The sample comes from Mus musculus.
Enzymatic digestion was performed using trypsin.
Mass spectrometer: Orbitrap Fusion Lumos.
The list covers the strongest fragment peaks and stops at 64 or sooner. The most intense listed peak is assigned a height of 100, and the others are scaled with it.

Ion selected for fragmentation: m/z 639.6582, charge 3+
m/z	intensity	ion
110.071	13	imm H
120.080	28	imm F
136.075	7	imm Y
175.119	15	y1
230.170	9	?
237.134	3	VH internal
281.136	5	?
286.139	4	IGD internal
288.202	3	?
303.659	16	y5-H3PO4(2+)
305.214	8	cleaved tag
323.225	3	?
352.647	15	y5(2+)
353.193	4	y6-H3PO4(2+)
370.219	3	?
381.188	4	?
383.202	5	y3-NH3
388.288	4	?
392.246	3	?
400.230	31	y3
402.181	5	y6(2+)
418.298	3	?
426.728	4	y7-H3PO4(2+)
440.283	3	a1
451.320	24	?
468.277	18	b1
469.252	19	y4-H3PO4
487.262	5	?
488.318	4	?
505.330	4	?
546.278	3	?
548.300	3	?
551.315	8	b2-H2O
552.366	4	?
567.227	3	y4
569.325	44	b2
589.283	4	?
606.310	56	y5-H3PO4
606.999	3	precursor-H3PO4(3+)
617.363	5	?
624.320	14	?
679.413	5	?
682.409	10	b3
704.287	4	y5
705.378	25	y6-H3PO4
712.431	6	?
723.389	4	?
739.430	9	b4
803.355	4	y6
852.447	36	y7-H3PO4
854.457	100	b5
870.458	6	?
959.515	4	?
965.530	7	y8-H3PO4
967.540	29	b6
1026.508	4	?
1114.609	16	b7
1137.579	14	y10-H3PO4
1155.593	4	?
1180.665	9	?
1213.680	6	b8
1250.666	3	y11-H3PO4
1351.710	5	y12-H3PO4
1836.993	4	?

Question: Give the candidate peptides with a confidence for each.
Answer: [TMTpro]-YTIGDIFVHS[Phospho]PQR [confident]

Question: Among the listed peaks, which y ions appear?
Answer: y1, y3, y4, y5 and y6.

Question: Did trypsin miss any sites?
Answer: No.

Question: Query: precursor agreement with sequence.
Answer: Calculation gives m/z 639.6579, hence an error of +0.5 ppm.